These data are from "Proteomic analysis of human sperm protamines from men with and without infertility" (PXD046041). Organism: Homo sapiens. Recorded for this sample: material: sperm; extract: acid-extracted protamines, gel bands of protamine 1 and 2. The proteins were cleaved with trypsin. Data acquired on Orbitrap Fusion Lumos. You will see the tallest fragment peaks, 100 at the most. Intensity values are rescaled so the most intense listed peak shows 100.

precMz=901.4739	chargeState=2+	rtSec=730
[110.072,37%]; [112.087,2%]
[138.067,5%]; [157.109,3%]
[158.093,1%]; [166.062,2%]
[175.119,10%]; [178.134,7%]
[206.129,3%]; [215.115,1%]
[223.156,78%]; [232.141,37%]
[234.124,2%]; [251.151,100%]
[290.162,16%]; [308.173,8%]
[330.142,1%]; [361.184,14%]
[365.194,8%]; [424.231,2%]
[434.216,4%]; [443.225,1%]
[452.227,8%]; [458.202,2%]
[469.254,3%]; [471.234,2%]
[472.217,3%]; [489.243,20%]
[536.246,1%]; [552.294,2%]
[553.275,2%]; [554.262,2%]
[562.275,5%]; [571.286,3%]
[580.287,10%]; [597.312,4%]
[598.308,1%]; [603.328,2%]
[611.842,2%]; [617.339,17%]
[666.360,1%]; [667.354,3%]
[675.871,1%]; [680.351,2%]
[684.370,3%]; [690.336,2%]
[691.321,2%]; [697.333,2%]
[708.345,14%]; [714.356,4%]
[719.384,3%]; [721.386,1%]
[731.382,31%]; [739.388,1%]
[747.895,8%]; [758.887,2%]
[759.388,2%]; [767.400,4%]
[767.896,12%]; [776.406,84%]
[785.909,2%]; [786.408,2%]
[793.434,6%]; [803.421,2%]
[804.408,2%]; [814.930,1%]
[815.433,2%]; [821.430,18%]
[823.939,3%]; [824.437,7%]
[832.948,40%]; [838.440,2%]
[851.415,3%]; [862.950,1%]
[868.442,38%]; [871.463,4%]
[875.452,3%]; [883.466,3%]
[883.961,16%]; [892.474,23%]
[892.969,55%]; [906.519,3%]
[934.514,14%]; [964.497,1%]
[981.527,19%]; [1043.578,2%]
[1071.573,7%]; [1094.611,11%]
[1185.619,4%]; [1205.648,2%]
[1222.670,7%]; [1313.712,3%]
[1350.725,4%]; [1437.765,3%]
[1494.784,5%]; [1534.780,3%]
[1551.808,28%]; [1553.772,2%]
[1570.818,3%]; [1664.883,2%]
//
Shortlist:
1. HLGGSQQLLHNKQEGR, confident
Mods: none
Calculated monoisotopic mass: 1800.9343 Da
Share of listed intensity explained: 92%
Bonds covered: 15 of 15
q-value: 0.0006
Protein's organism: Homo sapiens
Precursor neutral mass: 1800.933 Da
Ion assignments:
  175.119 y1
  232.141 y2
  361.184 y3
  489.243 y4
  617.339 y5
  731.382 y6
  868.442 y7
  981.527 y8
  1094.611 y9
  1222.670 y10
  611.842 y10++
  1350.725 y11
  675.871 y11++
  1437.765 y12
  719.384 y12++
  1494.784 y13
  747.895 y13++
  1551.808 y14
  776.406 y14++
  1664.883 y15
  832.948 y15++
  251.151 b2
  308.173 b3
  365.194 b4
  452.227 b5
  580.287 b6
  708.345 b7
  821.430 b8
  934.514 b9
  1071.573 b10
  1185.619 b11
  1313.712 b12
  721.386 b13++
  1570.818 b14
  785.909 b14++
  157.109 y1-H2O
  158.093 y1-NH3
  215.115 y2-NH3
  471.234 y4-H2O
  472.217 y4-NH3
  714.356 y6-NH3
  851.415 y7-NH3
  964.497 y8-NH3
  1205.648 y10-NH3
  603.328 y10-NH3++
  667.354 y11-NH3++
  739.388 y13-NH3++
  1534.780 y14-NH3
  767.400 y14-H2O++
  767.896 y14-NH3++
  823.939 y15-H2O++
  824.437 y15-NH3++
  290.162 b3-H2O
  434.216 b5-H2O
  562.275 b6-H2O
  690.336 b7-H2O
  691.321 b7-NH3
  803.421 b8-H2O
  804.408 b8-NH3
  223.156 a2
  424.231 a5
  552.294 a6
  680.351 a7
  793.434 a8
  906.519 a9
  1043.578 a10
  892.474 parent-H2O++
  892.969 parent-NH3++
  330.142 GGSQ internal
  443.225 KQEG internal
  110.072 imm H
  112.087 imm R-NH3
  786.408 b14++ isotope